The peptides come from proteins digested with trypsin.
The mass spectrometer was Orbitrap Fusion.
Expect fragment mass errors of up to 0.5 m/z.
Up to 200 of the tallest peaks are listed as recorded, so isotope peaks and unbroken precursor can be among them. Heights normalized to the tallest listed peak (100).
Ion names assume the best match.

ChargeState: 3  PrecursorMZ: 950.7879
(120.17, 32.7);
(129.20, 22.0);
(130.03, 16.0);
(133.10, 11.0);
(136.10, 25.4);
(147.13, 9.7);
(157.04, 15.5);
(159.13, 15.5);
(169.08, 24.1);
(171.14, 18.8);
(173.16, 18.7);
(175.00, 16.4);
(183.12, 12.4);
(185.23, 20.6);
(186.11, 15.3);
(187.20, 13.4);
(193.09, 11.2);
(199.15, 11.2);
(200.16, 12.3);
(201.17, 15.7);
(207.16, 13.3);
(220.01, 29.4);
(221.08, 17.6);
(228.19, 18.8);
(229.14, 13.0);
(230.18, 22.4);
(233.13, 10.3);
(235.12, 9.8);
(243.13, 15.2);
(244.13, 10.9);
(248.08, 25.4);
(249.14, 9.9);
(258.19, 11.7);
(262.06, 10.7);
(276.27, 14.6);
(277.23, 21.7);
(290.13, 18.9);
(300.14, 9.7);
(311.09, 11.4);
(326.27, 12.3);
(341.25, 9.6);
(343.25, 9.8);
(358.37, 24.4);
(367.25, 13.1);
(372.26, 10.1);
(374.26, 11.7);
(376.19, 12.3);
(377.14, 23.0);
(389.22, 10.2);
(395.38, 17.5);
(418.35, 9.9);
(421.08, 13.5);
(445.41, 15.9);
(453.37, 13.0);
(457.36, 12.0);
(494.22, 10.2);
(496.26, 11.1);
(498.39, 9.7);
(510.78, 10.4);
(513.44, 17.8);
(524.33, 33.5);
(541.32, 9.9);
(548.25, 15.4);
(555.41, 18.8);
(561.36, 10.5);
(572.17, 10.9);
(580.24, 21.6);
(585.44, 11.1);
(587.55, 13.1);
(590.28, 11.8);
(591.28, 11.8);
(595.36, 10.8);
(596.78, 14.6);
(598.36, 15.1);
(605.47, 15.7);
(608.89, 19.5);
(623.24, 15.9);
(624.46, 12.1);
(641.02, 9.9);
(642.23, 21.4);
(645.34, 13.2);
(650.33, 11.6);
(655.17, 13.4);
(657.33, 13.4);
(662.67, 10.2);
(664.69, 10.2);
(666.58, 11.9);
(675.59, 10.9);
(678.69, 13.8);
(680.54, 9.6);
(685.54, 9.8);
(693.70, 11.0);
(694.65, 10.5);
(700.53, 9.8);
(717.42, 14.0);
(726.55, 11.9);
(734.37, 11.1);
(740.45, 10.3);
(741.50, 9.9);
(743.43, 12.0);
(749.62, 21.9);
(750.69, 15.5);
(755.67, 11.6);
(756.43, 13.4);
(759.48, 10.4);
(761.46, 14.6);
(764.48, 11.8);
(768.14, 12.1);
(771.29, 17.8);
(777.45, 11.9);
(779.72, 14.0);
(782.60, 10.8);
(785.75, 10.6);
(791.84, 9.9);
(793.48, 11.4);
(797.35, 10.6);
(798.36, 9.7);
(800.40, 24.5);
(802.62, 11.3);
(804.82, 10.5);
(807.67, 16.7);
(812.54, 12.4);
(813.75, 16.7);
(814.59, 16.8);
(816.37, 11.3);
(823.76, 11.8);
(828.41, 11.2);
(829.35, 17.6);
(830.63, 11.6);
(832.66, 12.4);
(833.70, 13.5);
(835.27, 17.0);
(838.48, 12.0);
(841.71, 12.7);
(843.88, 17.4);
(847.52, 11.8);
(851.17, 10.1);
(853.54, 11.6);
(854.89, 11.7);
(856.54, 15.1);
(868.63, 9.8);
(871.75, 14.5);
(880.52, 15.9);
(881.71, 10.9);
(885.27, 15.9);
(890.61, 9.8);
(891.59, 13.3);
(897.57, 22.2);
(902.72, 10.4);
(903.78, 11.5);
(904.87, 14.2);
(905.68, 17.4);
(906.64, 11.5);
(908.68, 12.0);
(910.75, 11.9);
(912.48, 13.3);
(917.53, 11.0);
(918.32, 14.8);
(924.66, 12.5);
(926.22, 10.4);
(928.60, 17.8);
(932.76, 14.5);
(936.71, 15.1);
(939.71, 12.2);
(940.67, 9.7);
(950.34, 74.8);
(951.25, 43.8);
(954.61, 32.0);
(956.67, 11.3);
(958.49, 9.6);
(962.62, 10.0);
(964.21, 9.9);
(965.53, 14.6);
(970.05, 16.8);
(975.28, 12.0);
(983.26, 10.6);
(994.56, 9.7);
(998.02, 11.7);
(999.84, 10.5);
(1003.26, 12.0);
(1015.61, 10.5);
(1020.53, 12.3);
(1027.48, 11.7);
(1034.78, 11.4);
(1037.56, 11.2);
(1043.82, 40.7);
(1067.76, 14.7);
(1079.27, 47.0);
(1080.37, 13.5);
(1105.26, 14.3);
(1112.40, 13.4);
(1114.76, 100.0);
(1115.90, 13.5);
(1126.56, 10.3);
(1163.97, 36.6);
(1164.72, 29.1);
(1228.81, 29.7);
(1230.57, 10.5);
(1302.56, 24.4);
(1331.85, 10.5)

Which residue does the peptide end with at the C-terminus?
Lysine, K.

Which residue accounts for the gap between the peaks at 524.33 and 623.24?
The two peaks differ by 98.91; this matches valine (V), residue mass 99.07.

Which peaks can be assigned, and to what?
120.17 [immonium F] | 136.10 [immonium Y] | 147.13 [y1] | 248.08 [b2 or y2] | 418.35 [y4] | 524.33 [b4] | 555.41 [y5] | 623.24 [b5] | 666.58 [y13^2] | 743.43 [y7] | 800.40 [y8] | 897.57 [y9] | 912.48 [b8 or y18^2] | 954.61 [y10] | 970.05 [y19^2] | 1027.48 [b9] | 1043.82 [y20^2] | 1067.76 [y11] | 1079.27 [y21^2] | 1114.76 [y22^2] | 1163.97 [y23^2] | 1228.81 [y24^2] | 1230.57 [y12] | 1331.85 [y13]

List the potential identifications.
{"C[Carbamidomethyl]SFEVAAFDQGAHVTYLGPGSTHLGTK": "confident"}

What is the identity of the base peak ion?
m/z 1114.76 corresponds to y22^2, i.e. the last 22 residues (AAFDQGAHVTYLGPGSTHLGTK), charge 2+.

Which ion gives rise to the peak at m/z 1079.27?
m/z 1079.27 is labelled y21^2, which refers to the last 21 residues (AFDQGAHVTYLGPGSTHLGTK), charge 2+.

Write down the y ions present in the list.
y1, y4, y5, y7, y8, y9, y10, y11, y12, y13, y19, y20, y21, y22, y23 and y24.

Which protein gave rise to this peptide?
Ornithine carbamoyltransferase (argI, P57449), residues 61 to 87.